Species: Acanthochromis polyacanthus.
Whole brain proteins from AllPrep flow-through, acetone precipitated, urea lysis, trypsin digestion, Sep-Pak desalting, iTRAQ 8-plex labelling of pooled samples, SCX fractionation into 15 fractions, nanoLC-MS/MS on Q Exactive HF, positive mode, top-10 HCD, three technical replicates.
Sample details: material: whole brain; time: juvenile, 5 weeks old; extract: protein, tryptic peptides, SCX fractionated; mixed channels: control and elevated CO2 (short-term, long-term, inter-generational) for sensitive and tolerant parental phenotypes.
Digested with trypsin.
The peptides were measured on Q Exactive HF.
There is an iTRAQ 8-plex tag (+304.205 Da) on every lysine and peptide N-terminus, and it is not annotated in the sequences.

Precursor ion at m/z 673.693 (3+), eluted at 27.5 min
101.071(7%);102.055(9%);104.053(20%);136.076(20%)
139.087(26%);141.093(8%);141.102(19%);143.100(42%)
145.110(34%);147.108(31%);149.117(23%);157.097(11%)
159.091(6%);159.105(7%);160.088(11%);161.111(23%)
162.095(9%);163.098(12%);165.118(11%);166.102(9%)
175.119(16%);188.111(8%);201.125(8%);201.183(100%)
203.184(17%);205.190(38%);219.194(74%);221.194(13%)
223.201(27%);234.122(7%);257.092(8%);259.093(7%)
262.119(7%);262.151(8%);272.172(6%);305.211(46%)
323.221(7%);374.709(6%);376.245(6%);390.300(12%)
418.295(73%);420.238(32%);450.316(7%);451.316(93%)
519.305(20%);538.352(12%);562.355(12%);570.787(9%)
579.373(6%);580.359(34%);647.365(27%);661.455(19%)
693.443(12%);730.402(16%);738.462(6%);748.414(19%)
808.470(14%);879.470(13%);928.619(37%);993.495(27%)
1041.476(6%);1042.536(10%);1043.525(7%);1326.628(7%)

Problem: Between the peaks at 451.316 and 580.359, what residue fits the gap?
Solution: A difference of 129.043 is observed; it matches glutamate (E), residue mass 129.043.

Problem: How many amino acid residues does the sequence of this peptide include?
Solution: 12 residues in total.

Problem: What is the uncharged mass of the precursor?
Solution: 2018.057 Da; that is (m/z − 1.00728) times 3.

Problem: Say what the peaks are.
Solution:
* 101.071 = imm(Q)
* 102.055 = imm(E)
* 104.053 = imm(M)
* 305.211 = whole tag
* 420.238 = b1+
* 451.316 = y1+
* 519.305 = b2+
* 562.355 = y2-H2O+
* 580.359 = y2+
* 647.365 = b3+
* 693.443 = y3+
* 730.402 = b4-H2O+
* 748.414 = b4+
* 808.470 = y4+
* 993.495 = b6+
* 1326.628 = b9+

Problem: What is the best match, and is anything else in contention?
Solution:
#1 DVQTMNFADIEK (very high, 99%)

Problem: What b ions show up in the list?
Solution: b1, b2, b3, b4, b6 and b9.

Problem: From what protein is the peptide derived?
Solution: Dihydrolipoyllysine-residue succinyltransferase component of 2-oxoglutarate dehydrogenase complex, mitochondrial (A0A3Q1GWA0), residues 329 to 340; it is shared, with other genes numbering 1.